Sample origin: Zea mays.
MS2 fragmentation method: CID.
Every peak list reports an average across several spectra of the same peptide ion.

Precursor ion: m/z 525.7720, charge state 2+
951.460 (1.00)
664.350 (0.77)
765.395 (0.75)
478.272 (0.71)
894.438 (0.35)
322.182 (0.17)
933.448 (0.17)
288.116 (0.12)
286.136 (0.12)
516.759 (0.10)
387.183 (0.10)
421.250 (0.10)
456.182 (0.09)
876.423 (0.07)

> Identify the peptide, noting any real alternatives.
VGETWGVFR (prob. 0.99)

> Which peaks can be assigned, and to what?
b3+ = 286.136; int. GET = 288.116; y2+ = 322.182; b4+ = 387.183; y3+ = 421.250; y4+ = 478.272; precursor-H2O++ = 516.759; y5+ = 664.350; y6+ = 765.395; b8+ = 876.423; y7+ = 894.438; y8-H2O+ = 933.448; y8+ = 951.460

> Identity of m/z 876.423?
m/z: 876.423 | Ion: b8+ | Description: the first 8 residues (VGETWGVF), charge 1+

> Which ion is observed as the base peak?
Identity of m/z 951.460: y8+ - the last 8 residues (GETWGVFR), charge 1+.

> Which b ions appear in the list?
b3, b4 and b8.

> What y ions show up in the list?
y2, y3, y4, y5, y6, y7 and y8.